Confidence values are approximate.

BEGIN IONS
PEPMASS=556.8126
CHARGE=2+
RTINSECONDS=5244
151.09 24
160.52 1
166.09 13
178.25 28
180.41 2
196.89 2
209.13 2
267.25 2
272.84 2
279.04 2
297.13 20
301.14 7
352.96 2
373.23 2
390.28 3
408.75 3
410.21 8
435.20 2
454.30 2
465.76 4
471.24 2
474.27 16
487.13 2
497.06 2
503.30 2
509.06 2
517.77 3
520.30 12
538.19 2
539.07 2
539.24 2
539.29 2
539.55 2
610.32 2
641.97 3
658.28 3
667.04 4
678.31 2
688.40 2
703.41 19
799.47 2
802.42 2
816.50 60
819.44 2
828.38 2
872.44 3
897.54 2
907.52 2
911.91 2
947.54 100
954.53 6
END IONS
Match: KIFNSILMF (0.99)
Calculated monoisotopic mass: 1111.6100 Da
Precursor mass error: +0.6 ppm
Bond coverage: 4 of 8
Protein match: Lethal(3)malignant brain tumor-like protein 3 (L3MBTL3, Q96JM7)
Species: Homo sapiens
Stretches of unproven order: K1-N4, S5-I6
Ion assignments: 166.09 (y1); 297.13 (y2); 408.75 (b7++); 410.21 (y3); 465.76 (b8-NH3++); 474.27 (b8++); 503.30 (b4); 610.32 (y5); 703.41 (b6); 799.47 (b7-NH3); 816.50 (b7); 947.54 (b8)

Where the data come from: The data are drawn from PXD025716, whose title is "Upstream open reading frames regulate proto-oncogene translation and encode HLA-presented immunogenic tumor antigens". Sample species: Homo sapiens. Experimental condition: material: CD34-enriched hematopoietic progenitor cells from mobilized blood; clinical group: benign (no hematological malignancy); extract: HLA class I peptides (W6/32 immunoaffinity); method: nano-LC-MS/MS, Orbitrap Fusion Lumos, CID, positive. Protease: none. Fragmentation method: CID.